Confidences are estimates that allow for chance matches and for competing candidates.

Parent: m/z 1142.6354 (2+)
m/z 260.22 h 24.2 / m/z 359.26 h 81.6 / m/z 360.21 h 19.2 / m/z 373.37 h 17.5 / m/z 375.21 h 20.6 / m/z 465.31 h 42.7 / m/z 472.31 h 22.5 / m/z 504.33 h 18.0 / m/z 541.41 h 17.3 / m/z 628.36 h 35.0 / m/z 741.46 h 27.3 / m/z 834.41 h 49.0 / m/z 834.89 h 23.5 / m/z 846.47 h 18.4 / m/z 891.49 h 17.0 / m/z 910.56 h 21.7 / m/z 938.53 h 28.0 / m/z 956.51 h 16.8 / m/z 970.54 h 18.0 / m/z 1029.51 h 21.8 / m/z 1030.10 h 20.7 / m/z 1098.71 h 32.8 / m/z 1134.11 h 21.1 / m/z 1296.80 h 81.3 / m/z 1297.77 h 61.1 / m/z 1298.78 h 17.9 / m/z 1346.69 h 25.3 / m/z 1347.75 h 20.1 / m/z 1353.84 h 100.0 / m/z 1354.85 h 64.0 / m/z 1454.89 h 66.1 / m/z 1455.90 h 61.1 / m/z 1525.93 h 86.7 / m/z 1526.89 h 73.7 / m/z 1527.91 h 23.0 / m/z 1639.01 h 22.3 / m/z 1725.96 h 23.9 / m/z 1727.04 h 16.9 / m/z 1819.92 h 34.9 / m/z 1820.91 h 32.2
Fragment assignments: 359.26 [y3], 360.21 [y3 isotope], 472.31 [y4], 541.41 [b6-H2O], 628.36 [b7-H2O], 741.46 [b8-H2O], 970.54 [b11-H2O], 1098.71 [y10], 1296.80 [y12], 1297.77 [y12 isotope], 1353.84 [y13], 1354.85 [y13 isotope], 1454.89 [y14], 1455.90 [y14 isotope], 1525.93 [y15], 1526.89 [y15 isotope], 1639.01 [y16], 1725.96 [y17], 1727.04 [y17 isotope]
Candidates, best first:
1. IGSMVASIATGPTPITTTIIPSR - 0.90
Formula: C100H174N26O32S | Monoisotopic mass: 2283.2508 Da | Precursor mass error: +2.4 ppm | Matched intensity: 64% | Bond coverage: 9 of 22 | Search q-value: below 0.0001 | From protein: Proteasome assembly chaperone 3 (Nmar_1598, A9A616) | Taxon: Nitrosopumilus maritimus | Observed mass: 2283.256 Da | Stretches of unproven order: I1-A6, P12-T13, P14-I19, P21-R23

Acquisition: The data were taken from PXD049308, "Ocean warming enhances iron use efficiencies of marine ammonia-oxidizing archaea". In terms of species, the sample is from Nitrosopumilus maritimus SCM1. Conditions of this sample: strain: SCM1; material: whole cells; medium: trace metal clean medium with 1 mM ammonia. Proteins were cut into peptides with trypsin. The experiment used Orbitrap Fusion as its mass spectrometer. Fragment tolerance: 0.5 m/z.